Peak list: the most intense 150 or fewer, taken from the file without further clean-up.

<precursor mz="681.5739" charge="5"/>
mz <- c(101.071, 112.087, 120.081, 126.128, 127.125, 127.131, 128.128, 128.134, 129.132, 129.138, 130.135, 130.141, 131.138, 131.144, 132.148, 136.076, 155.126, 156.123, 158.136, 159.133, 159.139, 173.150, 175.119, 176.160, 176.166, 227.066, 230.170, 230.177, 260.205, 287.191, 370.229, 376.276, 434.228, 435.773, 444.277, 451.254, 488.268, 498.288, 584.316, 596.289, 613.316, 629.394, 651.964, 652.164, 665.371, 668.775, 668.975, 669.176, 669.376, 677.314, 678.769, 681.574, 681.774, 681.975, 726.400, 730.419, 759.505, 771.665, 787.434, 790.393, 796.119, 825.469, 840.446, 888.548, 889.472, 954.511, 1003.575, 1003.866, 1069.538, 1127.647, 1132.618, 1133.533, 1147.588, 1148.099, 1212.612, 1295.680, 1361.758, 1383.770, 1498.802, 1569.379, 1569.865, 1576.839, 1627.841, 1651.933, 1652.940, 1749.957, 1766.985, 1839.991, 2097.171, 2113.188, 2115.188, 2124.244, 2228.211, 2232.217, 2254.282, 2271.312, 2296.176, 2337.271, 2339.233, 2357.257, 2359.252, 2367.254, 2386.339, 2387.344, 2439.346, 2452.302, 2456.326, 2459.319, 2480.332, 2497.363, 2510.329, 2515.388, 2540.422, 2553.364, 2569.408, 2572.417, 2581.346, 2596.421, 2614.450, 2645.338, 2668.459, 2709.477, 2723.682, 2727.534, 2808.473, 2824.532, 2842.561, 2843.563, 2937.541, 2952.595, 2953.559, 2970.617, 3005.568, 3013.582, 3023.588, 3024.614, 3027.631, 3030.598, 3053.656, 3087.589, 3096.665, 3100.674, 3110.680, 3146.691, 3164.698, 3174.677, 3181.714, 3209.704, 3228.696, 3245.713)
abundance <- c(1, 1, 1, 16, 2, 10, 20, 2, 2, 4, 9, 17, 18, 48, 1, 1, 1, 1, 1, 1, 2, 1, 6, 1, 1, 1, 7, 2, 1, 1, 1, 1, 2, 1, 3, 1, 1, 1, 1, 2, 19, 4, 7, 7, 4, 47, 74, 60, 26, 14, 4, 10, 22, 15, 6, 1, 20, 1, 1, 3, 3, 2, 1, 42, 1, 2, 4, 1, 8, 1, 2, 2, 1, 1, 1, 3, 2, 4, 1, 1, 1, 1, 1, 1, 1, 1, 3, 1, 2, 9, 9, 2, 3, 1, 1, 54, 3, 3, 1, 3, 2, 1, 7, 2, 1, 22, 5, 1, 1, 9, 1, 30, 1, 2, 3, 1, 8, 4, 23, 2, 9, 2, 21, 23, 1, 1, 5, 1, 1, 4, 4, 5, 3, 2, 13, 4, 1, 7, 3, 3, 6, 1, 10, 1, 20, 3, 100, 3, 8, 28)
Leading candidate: (tmt)-GM(ox)QDLVEDFK(tmt)NK(tmt)YEDEINK(tmt)R
Reliability: 99%
Competing matches: none found
Mods: a TMT 6/10/11-plex tag on the N-terminus, oxidation on M2, a TMT 6/10/11-plex tag on K10, a TMT 6/10/11-plex tag on K12 and a TMT 6/10/11-plex tag on K19
Formula: C138[13C]16H247N33[15N]4O46S
Theoretical neutral mass: 3402.8265 Da
Backbone bonds with an ion: 17 of 19
Protein match: Keratin, type II cytoskeletal 6A (KRT6A, P02538)
Protein positions: 241-260
Peaks accounted for: 175.12 (y1+ +R), 759.51 (y4+ +INK(tmt)), 888.55 (y5+ +E), 1003.58 (y6+ +D), 1132.62 (y7+ +E), 1295.68 (y8+ +Y), 1652.94 (y9+ +K(tmt)), 1766.99 (y10+ +N), 2124.24 (y11+ +K(tmt)), 2271.31 (y12+ +F), 2386.34 (y13+ +D), 796.12 (y13+++), 2515.39 (y14+ +E), 2614.45 (y15+ +V), 2727.53 (y16+ +L), 2842.56 (y17+ +D), 2970.62 (y18+ +Q), 287.19 (b1+ +(tmt)-G), 434.23 (b2+ +M(ox)), 677.31 (b4+ +QD), 790.39 (b5+ +L), 889.47 (b6+ +V), 1133.53 (b8+ +ED), 2645.34 (b16+), 629.39 (y3-NH3+), 435.77 (y5-H2O++), 1749.96 (y10-NH3+), 2254.28 (y12-NH3+), 1127.65 (y12-NH3++), 2497.36 (y14-H2O+), 2596.42 (y15-H2O+), 2824.53 (y17-H2O+), 2952.60 (y18-H2O+), 3053.66 (y19-CH4SO+), 370.23 (b2-CH4SO+), 498.29 (b3-CH4SO+), 613.32 (b4-CH4SO+), 726.40 (b5-CH4SO+), 825.47 (b6-CH4SO+), 954.51 (b7-CH4SO+), 1069.54 (b8-CH4SO+), 2337.27 (b14-CH4SO+), 2452.30 (b15-CH4SO+), 2581.35 (b16-CH4SO+), 2808.47 (b18-CH4SO+), 668.78 (prec-CH4SO^5), 681.57 (prec^5), 101.07 (immonium Q), 112.09 (immonium R-NH3), 120.08 (immonium F), 136.08 (immonium Y), 230.17 (whole tag), 126.13 (tag reporter), 127.13 (tag reporter), 127.13 (tag reporter), 128.13 (tag reporter), 128.13 (tag reporter), 129.13 (tag reporter), 129.14 (tag reporter), 130.14 (tag reporter), 130.14 (tag reporter), 131.14 (tag reporter), 131.14 (tag reporter), 132.15 (tag reporter M+1), 668.98 (prec-CH4SO^5 M+1), 669.18 (prec-CH4SO^5 M+2), 669.38 (prec-CH4SO^5 M+3), 681.77 (prec^5 M+1), 681.98 (prec^5 M+2), 2387.34 (y13+ M+1), 2843.56 (y17+ M+1)

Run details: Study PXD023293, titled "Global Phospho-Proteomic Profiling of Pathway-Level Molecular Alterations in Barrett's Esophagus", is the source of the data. Sample species: Homo sapiens. Sample conditions: material: esophageal biopsy; multiplexed: Barrett's esophagus, paired adjacent normal and non-Barrett's control biopsies. The proteins were cleaved with trypsin. Acquired on Q Exactive HF-X. Fragment m/z values are singly charged equivalents where a charge could be assigned, and as recorded otherwise.